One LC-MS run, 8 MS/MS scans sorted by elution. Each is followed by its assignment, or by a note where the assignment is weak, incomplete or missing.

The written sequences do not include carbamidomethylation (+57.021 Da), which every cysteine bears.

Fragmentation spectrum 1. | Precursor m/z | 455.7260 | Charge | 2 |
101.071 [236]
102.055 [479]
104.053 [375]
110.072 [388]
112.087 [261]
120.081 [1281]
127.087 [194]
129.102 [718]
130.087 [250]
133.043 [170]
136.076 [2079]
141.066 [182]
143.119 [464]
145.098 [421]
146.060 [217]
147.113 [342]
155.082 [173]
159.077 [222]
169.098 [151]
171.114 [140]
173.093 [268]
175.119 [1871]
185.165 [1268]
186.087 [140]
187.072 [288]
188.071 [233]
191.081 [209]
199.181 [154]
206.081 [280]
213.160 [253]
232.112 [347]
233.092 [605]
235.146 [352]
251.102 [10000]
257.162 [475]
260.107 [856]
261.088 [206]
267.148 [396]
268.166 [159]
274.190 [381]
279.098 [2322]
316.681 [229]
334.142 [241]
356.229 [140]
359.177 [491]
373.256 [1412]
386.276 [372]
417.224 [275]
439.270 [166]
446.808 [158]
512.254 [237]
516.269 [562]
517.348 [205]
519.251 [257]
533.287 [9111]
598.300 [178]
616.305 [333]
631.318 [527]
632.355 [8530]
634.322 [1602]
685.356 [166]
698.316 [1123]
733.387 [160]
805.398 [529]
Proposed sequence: DYVCVVR
Estimated confidence: 0.98
Intensity explained: 69%; Bonds covered: 5 of 6; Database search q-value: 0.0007; Protein's organism: Homo sapiens
Interpreted peaks:
101.071 [236] = none
102.055 [479] = none
104.053 [375] = none
110.072 [388] = none
112.087 [261] = Imm-R-NH3
120.081 [1281] = none
127.087 [194] = none
129.102 [718] = none
130.087 [250] = none
133.043 [170] = Imm-C(cam)
136.076 [2079] = Imm-Y
141.066 [182] = none
143.119 [464] = none
145.098 [421] = none
146.060 [217] = none
147.113 [342] = none
155.082 [173] = none
159.077 [222] = none
169.098 [151] = none
171.114 [140] = none
173.093 [268] = none
175.119 [1871] = y1
185.165 [1268] = none
186.087 [140] = none
187.072 [288] = none
188.071 [233] = none
191.081 [209] = none
199.181 [154] = none
206.081 [280] = none
213.160 [253] = none
232.112 [347] = internal-VC-CO
233.092 [605] = none
235.146 [352] = none
251.102 [10000] = a2
257.162 [475] = y2-NH3
260.107 [856] = internal-VC
261.088 [206] = b2-H2O
267.148 [396] = y4++
268.166 [159] = none
274.190 [381] = y2
279.098 [2322] = b2
316.681 [229] = y5++
334.142 [241] = none
356.229 [140] = y3-NH3
359.177 [491] = internal-VCV
373.256 [1412] = y3
386.276 [372] = none
417.224 [275] = none
439.270 [166] = none
446.808 [158] = none
512.254 [237] = none
516.269 [562] = none
517.348 [205] = none
519.251 [257] = none
533.287 [9111] = y4
598.300 [178] = none
616.305 [333] = none
631.318 [527] = none
632.355 [8530] = y5
634.322 [1602] = none
685.356 [166] = none
698.316 [1123] = none
733.387 [160] = none
805.398 [529] = none

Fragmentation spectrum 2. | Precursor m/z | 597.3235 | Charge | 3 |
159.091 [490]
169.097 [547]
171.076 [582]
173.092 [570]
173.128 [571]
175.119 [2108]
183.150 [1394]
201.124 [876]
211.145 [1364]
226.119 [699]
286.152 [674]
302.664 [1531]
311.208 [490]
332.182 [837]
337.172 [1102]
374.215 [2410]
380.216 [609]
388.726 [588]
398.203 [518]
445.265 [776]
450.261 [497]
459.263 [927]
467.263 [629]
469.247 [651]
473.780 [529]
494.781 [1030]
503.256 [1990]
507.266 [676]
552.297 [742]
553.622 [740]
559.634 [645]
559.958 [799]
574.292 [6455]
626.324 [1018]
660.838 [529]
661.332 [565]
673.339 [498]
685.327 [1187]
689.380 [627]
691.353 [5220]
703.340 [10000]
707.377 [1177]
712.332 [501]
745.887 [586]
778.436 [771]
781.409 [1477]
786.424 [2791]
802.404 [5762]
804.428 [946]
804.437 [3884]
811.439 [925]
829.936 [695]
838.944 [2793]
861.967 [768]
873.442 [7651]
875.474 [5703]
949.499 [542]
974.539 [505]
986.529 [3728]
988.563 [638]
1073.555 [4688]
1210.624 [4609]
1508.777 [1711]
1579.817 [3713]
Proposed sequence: LPAGLQHSLAVEAEAQR
Estimated confidence: 0.99
Intensity explained: 71%; Bonds covered: 13 of 16; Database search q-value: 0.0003; Protein's organism: Homo sapiens
Interpreted peaks:
159.091 [490] = none
169.097 [547] = internal-PA
171.076 [582] = none
173.092 [570] = none
173.128 [571] = internal-SL-CO
175.119 [2108] = y1
183.150 [1394] = a2
201.124 [876] = internal-SL
211.145 [1364] = b2
226.119 [699] = internal-PAG
286.152 [674] = y2-NH3
302.664 [1531] = none
311.208 [490] = none
332.182 [837] = none
337.172 [1102] = none
374.215 [2410] = y3
380.216 [609] = none
388.726 [588] = none
398.203 [518] = none
445.265 [776] = none
450.261 [497] = b9-H2O++
459.263 [927] = b9++
467.263 [629] = internal-PAGLQ
469.247 [651] = none
473.780 [529] = none
494.781 [1030] = b10++
503.256 [1990] = y4
507.266 [676] = none
552.297 [742] = none
553.622 [740] = none
559.634 [645] = none
559.958 [799] = none
574.292 [6455] = y5
626.324 [1018] = none
660.838 [529] = y12-H2O++
661.332 [565] = y12-NH3++
673.339 [498] = none
685.327 [1187] = y6-H2O
689.380 [627] = none
691.353 [5220] = none
703.340 [10000] = y6
707.377 [1177] = none
712.332 [501] = none
745.887 [586] = y14-H2O++
778.436 [771] = none
781.409 [1477] = y15-H2O++
786.424 [2791] = b8-H2O
802.404 [5762] = y7
804.428 [946] = none
804.437 [3884] = b8
811.439 [925] = none
829.936 [695] = y16-H2O++
838.944 [2793] = y16++
861.967 [768] = none
873.442 [7651] = y8
875.474 [5703] = none
949.499 [542] = none
974.539 [505] = none
986.529 [3728] = y9
988.563 [638] = b10
1073.555 [4688] = y10
1210.624 [4609] = y11
1508.777 [1711] = y14
1579.817 [3713] = y15

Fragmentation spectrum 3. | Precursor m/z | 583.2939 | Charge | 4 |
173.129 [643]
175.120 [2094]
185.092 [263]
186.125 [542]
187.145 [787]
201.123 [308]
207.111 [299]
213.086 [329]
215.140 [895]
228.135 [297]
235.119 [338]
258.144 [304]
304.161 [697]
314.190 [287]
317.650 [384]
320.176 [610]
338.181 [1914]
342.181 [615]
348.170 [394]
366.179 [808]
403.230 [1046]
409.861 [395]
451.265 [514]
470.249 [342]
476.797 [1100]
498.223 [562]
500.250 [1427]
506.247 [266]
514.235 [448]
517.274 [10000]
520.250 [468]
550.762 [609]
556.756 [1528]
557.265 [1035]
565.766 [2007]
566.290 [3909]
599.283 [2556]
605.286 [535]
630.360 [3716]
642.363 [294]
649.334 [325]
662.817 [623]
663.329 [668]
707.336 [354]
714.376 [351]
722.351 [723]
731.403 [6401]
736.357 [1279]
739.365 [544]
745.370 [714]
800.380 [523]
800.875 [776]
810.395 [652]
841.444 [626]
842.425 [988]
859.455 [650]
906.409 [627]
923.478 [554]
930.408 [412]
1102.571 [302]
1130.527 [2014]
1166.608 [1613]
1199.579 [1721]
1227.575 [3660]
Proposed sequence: SLHLDPENHSPPFQTINVER
Estimated confidence: 0.99
Intensity explained: 76%; Bonds covered: 14 of 19; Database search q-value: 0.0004; Protein's organism: Homo sapiens
Interpreted peaks:
173.129 [643] = a2
175.120 [2094] = y1
185.092 [263] = internal-SP
186.125 [542] = none
187.145 [787] = internal-TI-CO
201.123 [308] = b2
207.111 [299] = none
213.086 [329] = internal-DP
215.140 [895] = internal-TI
228.135 [297] = internal-IN
235.119 [338] = none
258.144 [304] = none
304.161 [697] = y2
314.190 [287] = none
317.650 [384] = none
320.176 [610] = b3-H2O
338.181 [1914] = b3
342.181 [615] = internal-PPF
348.170 [394] = none
366.179 [808] = internal-HLD
403.230 [1046] = y3
409.861 [395] = b11+++
451.265 [514] = b4
470.249 [342] = none
476.797 [1100] = none
498.223 [562] = none
500.250 [1427] = y4-NH3
506.247 [266] = none
514.235 [448] = none
517.274 [10000] = y4
520.250 [468] = none
550.762 [609] = none
556.756 [1528] = b10-H2O++
557.265 [1035] = none
565.766 [2007] = b10++
566.290 [3909] = b5
599.283 [2556] = none
605.286 [535] = b11-H2O++
630.360 [3716] = y5
642.363 [294] = none
649.334 [325] = none
662.817 [623] = b12++
663.329 [668] = none
707.336 [354] = none
714.376 [351] = y6-NH3
722.351 [723] = none
731.403 [6401] = y6
736.357 [1279] = b13++
739.365 [544] = none
745.370 [714] = none
800.380 [523] = b14++
800.875 [776] = b14++ isotope
810.395 [652] = none
841.444 [626] = y7-H2O
842.425 [988] = y7-NH3
859.455 [650] = y7
906.409 [627] = none
923.478 [554] = none
930.408 [412] = none
1102.571 [302] = none
1130.527 [2014] = b10
1166.608 [1613] = none
1199.579 [1721] = a11
1227.575 [3660] = b11

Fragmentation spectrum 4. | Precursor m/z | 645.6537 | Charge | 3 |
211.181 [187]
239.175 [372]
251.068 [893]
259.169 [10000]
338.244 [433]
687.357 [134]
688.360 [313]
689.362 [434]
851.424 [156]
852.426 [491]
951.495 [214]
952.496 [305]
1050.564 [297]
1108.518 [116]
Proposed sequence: AGTQIENIEEDFRDGLK
Estimated confidence: 0.60
Other contenders: another sequence or form 0.40
Interpreted peaks:
211.181 [187] = none
239.175 [372] = none
251.068 [893] = none
259.169 [10000] = none
338.244 [433] = none
687.357 [134] = none
688.360 [313] = none
689.362 [434] = none
851.424 [156] = none
852.426 [491] = none
951.495 [214] = none
952.496 [305] = none
1050.564 [297] = none
1108.518 [116] = y9

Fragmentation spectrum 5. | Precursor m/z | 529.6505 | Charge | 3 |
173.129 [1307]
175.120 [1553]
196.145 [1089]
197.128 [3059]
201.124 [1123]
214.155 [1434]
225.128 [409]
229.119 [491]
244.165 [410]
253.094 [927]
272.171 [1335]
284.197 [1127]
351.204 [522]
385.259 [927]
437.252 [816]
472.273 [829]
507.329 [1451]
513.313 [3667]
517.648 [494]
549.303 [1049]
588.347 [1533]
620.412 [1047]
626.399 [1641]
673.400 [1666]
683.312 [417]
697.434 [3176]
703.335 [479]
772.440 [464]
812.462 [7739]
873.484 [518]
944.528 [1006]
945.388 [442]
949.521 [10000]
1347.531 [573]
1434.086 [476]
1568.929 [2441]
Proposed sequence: QLGLLLHDAIQIPR
Estimated confidence: 0.99
Intensity explained: 72%; Bonds covered: 10 of 13; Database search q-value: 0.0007; Protein's organism: Homo sapiens
Interpreted peaks:
173.129 [1307] = none
175.120 [1553] = y1
196.145 [1089] = none
197.128 [3059] = none
201.124 [1123] = none
214.155 [1434] = a2
225.128 [409] = none
229.119 [491] = none
244.165 [410] = none
253.094 [927] = internal-HD
272.171 [1335] = y2
284.197 [1127] = internal-LGL
351.204 [522] = none
385.259 [927] = y3
437.252 [816] = none
472.273 [829] = b9-H2O++
507.329 [1451] = b5-H2O
513.313 [3667] = y4
517.648 [494] = none
549.303 [1049] = none
588.347 [1533] = y10++
620.412 [1047] = b6-H2O
626.399 [1641] = y5
673.400 [1666] = y12++
683.312 [417] = none
697.434 [3176] = y6
703.335 [479] = none
772.440 [464] = none
812.462 [7739] = y7
873.484 [518] = b8-NH3
944.528 [1006] = b9-NH3
945.388 [442] = none
949.521 [10000] = y8
1347.531 [573] = none
1434.086 [476] = none
1568.929 [2441] = none

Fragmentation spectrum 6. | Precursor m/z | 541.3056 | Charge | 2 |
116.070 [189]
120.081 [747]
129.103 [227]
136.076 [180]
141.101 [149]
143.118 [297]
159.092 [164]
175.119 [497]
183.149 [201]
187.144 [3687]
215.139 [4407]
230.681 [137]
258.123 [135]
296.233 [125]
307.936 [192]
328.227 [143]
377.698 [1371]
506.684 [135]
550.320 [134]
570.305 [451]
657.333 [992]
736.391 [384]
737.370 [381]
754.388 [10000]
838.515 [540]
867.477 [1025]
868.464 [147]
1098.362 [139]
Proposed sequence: TLIPSTFFR
Estimated confidence: 0.99
Intensity explained: 87%; Bonds covered: 5 of 8; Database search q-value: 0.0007; Protein's organism: Homo sapiens
Interpreted peaks:
116.070 [189] = none
120.081 [747] = Imm-F
129.103 [227] = none
136.076 [180] = none
141.101 [149] = none
143.118 [297] = none
159.092 [164] = none
175.119 [497] = y1
183.149 [201] = none
187.144 [3687] = a2
215.139 [4407] = b2
230.681 [137] = none
258.123 [135] = none
296.233 [125] = none
307.936 [192] = none
328.227 [143] = b3
377.698 [1371] = y6++
506.684 [135] = none
550.320 [134] = none
570.305 [451] = y4
657.333 [992] = y5
736.391 [384] = none
737.370 [381] = y6-NH3
754.388 [10000] = y6
838.515 [540] = none
867.477 [1025] = y7
868.464 [147] = none
1098.362 [139] = none

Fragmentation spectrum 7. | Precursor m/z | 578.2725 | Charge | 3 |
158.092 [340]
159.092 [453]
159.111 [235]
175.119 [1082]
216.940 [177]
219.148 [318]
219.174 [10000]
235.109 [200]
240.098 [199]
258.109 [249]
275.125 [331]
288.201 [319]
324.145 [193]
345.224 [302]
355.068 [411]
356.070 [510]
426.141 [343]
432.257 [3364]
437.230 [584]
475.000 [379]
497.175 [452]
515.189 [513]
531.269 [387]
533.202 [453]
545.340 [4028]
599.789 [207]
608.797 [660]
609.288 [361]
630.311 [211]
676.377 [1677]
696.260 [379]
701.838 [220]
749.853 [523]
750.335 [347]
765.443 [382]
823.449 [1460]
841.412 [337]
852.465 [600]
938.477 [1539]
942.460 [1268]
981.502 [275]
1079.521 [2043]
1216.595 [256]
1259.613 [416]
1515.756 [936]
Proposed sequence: EACTAYVDFMISVAR
Estimated confidence: 0.99
Intensity explained: 38%; Bonds covered: 9 of 14; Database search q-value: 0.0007; Protein's organism: Homo sapiens
Interpreted peaks:
158.092 [340] = y1-NH3
159.092 [453] = none
159.111 [235] = none
175.119 [1082] = y1
216.940 [177] = none
219.148 [318] = none
219.174 [10000] = none
235.109 [200] = none
240.098 [199] = none
258.109 [249] = none
275.125 [331] = none
288.201 [319] = none
324.145 [193] = none
345.224 [302] = y3
355.068 [411] = none
356.070 [510] = none
426.141 [343] = none
432.257 [3364] = y4
437.230 [584] = none
475.000 [379] = none
497.175 [452] = none
515.189 [513] = b5-H2O
531.269 [387] = none
533.202 [453] = b5
545.340 [4028] = y5
599.789 [207] = none
608.797 [660] = none
609.288 [361] = none
630.311 [211] = none
676.377 [1677] = y6
696.260 [379] = b6
701.838 [220] = none
749.853 [523] = none
750.335 [347] = none
765.443 [382] = none
823.449 [1460] = y7
841.412 [337] = none
852.465 [600] = none
938.477 [1539] = y8
942.460 [1268] = none
981.502 [275] = none
1079.521 [2043] = none
1216.595 [256] = none
1259.613 [416] = none
1515.756 [936] = none

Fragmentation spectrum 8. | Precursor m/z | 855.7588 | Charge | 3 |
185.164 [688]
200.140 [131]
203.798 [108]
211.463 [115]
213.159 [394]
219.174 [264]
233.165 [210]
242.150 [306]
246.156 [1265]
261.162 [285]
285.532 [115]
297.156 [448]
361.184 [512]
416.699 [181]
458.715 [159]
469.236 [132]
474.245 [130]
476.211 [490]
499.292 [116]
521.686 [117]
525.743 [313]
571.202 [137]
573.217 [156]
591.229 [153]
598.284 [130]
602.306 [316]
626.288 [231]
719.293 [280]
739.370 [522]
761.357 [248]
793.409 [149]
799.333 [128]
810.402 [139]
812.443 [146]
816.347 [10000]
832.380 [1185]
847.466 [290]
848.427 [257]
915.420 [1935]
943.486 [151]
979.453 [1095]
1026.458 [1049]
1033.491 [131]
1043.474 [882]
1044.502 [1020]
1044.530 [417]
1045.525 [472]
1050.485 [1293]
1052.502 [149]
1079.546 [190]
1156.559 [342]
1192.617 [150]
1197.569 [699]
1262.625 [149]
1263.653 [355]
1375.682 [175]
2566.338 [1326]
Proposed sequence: VLPAQATEYAFAFIQVPQDDDAR
Estimated confidence: 0.99
Intensity explained: 64%; Bonds covered: 12 of 22; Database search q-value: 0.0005; Protein's organism: Homo sapiens
Interpreted peaks:
185.164 [688] = a2
200.140 [131] = none
203.798 [108] = none
211.463 [115] = none
213.159 [394] = b2
219.174 [264] = none
233.165 [210] = internal-FI-CO
242.150 [306] = internal-IQ
246.156 [1265] = y2
261.162 [285] = internal-FI
285.532 [115] = none
297.156 [448] = internal-PAQ
361.184 [512] = y3
416.699 [181] = none
458.715 [159] = none
469.236 [132] = none
474.245 [130] = none
476.211 [490] = y4
499.292 [116] = none
521.686 [117] = none
525.743 [313] = none
571.202 [137] = internal-PQDDD
573.217 [156] = y5-H2O
591.229 [153] = y5
598.284 [130] = internal-PAQATE
602.306 [316] = none
626.288 [231] = none
719.293 [280] = y6
739.370 [522] = none
761.357 [248] = y13++
793.409 [149] = b8-NH3
799.333 [128] = y7-NH3
810.402 [139] = none
812.443 [146] = none
816.347 [10000] = y7
832.380 [1185] = none
847.466 [290] = none
848.427 [257] = none
915.420 [1935] = y8
943.486 [151] = none
979.453 [1095] = none
1026.458 [1049] = y9-NH3
1033.491 [131] = none
1043.474 [882] = y9
1044.502 [1020] = none
1044.530 [417] = b10
1045.525 [472] = b10 isotope
1050.485 [1293] = none
1052.502 [149] = none
1079.546 [190] = none
1156.559 [342] = y10
1192.617 [150] = none
1197.569 [699] = none
1262.625 [149] = b12
1263.653 [355] = none
1375.682 [175] = none
2566.338 [1326] = none

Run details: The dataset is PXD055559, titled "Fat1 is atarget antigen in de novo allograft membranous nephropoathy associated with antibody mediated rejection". The sample analysed here came from Homo sapiens. Sample conditions: material: kidney allograft glomeruli (laser-microdissected, FFPE). Cleaved with trypsin. Which instrument? Q Exactive.